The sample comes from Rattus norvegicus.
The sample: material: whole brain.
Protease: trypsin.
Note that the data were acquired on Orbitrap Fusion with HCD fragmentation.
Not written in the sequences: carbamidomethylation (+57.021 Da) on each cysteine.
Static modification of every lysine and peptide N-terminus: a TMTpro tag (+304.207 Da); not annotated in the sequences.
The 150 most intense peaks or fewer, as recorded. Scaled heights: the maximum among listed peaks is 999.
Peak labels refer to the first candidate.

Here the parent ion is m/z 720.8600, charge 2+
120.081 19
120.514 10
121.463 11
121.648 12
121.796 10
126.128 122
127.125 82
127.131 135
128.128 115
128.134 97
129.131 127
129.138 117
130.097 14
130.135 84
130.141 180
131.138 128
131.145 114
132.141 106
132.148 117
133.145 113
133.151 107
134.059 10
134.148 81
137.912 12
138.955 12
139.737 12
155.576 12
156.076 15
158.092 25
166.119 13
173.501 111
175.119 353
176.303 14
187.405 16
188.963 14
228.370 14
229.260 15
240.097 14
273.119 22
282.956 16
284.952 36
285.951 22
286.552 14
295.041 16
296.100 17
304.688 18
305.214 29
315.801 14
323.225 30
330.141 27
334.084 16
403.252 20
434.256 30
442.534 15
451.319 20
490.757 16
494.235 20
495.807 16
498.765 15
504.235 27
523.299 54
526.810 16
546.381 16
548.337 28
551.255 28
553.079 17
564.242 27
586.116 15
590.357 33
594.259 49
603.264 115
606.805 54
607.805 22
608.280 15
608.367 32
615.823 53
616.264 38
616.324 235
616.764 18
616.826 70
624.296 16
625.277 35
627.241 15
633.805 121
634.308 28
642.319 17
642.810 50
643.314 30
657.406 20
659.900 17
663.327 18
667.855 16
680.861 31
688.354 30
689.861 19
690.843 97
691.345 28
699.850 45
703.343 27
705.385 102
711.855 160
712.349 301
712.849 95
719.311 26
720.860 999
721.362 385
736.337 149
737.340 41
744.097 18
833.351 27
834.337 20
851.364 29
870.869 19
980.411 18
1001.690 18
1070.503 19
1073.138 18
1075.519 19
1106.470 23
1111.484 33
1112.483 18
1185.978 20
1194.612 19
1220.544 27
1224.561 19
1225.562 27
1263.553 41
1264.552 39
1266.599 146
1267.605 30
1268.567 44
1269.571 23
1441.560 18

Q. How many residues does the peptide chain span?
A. The peptide has 10 residues.

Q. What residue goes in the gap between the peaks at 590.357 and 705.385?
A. They sit 115.028 apart, and that matches aspartate (D) (residue mass 115.027).

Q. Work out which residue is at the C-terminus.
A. Arginine, symbol R.

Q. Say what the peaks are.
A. 120.081 -> F immonium; 126.128 -> reporter; 127.125 -> reporter; 127.131 -> reporter; 128.128 -> reporter; 128.134 -> reporter; 129.131 -> reporter; 129.138 -> reporter; 130.135 -> reporter; 130.141 -> reporter; 131.138 -> reporter; 131.145 -> reporter; 132.141 -> reporter; 132.148 -> reporter; 133.145 -> reporter; 133.151 -> reporter; 134.148 -> reporter; 158.092 -> y1-17; 175.119 -> y1; 273.119 -> y2-17; 305.214 -> intact tag; 330.141 -> y3-17; 434.256 -> b1; 494.235 -> y4; 504.235 -> y9(2+); 551.255 -> y5; 590.357 -> b2; 608.280 -> y6; 633.805 -> b9(2+); 634.308 -> b9(2+) iso1; 688.354 -> b3-17; 705.385 -> b3; 711.855 -> precursor-18(2+); 712.349 -> precursor-17(2+); 712.849 -> precursor-17(2+) iso1; 720.860 -> precursor(2+); 721.362 -> precursor(2+) iso1; 736.337 -> y7; 737.340 -> y7 iso1; 833.351 -> y8-18; 834.337 -> y8-17; 851.364 -> y8; 1266.599 -> b9; 1267.605 -> b9 iso1

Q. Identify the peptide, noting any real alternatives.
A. ERDQGGFGDR
Confidence in the match: 99%
Other candidates: nothing close

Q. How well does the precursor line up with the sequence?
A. Theoretical m/z = 720.8612, thus error = -1.6 ppm.

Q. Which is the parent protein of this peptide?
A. Far upstream element-binding protein 2 (Khsrp, Q99PF5), residues 306 to 315.

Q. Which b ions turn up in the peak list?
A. b1, b2, b3 and b9.